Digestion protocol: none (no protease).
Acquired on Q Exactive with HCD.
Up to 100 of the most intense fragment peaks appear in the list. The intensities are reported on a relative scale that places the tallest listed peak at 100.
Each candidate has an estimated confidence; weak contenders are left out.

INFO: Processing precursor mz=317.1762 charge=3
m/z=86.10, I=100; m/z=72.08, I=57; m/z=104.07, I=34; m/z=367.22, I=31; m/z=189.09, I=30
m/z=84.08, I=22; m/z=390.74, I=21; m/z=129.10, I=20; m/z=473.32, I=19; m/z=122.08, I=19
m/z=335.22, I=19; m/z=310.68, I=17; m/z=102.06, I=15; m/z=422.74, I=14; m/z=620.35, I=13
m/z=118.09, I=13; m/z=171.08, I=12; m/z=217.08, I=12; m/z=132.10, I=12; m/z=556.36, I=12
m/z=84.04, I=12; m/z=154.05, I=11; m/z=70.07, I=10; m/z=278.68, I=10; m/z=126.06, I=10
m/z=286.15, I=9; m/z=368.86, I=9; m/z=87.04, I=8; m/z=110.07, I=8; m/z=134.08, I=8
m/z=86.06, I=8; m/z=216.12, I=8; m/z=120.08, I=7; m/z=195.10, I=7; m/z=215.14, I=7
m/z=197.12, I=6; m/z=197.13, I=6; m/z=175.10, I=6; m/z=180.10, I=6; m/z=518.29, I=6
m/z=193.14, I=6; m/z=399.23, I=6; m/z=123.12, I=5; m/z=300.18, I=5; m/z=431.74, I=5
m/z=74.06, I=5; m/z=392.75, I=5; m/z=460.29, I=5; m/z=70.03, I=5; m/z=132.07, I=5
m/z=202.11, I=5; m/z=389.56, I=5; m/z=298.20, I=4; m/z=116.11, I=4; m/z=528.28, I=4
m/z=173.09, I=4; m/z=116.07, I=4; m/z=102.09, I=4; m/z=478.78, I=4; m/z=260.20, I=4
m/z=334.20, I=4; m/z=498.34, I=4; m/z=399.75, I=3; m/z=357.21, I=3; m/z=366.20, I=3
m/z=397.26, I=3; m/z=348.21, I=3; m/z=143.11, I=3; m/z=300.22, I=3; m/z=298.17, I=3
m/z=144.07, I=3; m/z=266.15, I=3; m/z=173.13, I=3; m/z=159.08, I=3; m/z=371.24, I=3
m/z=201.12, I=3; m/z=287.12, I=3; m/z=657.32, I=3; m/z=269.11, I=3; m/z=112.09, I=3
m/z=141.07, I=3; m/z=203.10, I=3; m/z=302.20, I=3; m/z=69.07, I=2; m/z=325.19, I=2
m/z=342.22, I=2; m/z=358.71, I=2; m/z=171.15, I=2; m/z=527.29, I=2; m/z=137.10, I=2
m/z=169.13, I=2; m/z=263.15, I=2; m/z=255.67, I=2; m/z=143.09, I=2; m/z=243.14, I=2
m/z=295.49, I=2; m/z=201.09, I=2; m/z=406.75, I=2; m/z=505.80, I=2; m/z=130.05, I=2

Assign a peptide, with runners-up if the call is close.
SELM[Oxidation]GRKL
Match probability: 0.99
Alternative assignments: none found

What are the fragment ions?
86.10 -> L/I immonium, 367.22 -> y6^2, 189.09 -> a2, 84.08 -> K-NH3 immonium, 473.32 -> y4, 335.22 -> y6-CH4SO^2, 310.68 -> y5^2, 102.06 -> E immonium, 422.74 -> y7-H2O^2, 620.35 -> y5, 217.08 -> b2, 132.10 -> y1, 556.36 -> y5-CH4SO, 84.04 -> E-H2O immonium, 278.68 -> y5-CH4SO^2, 431.74 -> y7^2, 260.20 -> y2, 399.75 -> y7-CH4SO^2, 112.09 -> R-NH3 immonium, 342.22 -> internal GRK, 358.71 -> y6-NH3^2

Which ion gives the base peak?
The ion observed at m/z 86.10 is L/I immonium. It represents the immonium ion of leucine or isoleucine.

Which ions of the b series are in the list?
b2.

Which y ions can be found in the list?
y1, y2, y4, y5, y6 and y7.

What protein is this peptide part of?
RNA-binding protein 34 (RBM34, P42696), residues 350 to 357.